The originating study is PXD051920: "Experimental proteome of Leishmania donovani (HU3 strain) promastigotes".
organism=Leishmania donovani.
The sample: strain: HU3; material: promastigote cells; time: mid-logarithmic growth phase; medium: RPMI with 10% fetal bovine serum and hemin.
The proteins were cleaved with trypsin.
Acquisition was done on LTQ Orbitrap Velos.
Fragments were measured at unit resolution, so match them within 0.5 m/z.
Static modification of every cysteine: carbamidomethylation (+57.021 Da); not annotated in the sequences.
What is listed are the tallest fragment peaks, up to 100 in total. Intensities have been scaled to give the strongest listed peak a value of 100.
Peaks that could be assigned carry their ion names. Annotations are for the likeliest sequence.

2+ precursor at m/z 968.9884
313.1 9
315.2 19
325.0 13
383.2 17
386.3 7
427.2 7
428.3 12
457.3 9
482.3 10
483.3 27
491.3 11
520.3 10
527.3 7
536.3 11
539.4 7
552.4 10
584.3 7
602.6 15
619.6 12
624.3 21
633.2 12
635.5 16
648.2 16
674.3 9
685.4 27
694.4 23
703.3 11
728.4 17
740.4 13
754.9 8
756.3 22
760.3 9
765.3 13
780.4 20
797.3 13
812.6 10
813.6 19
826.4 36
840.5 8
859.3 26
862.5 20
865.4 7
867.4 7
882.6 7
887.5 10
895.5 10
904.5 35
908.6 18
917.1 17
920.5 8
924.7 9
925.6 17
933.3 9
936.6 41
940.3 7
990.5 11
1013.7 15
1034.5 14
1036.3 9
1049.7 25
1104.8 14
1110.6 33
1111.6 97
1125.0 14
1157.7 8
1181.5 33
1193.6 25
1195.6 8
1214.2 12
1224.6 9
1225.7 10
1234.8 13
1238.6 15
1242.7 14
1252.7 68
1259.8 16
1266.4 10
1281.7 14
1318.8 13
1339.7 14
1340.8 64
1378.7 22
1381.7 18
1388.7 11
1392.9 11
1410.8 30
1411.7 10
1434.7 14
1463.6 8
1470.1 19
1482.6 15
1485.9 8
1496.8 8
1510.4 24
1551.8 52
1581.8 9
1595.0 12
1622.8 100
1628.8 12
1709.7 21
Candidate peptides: unidentified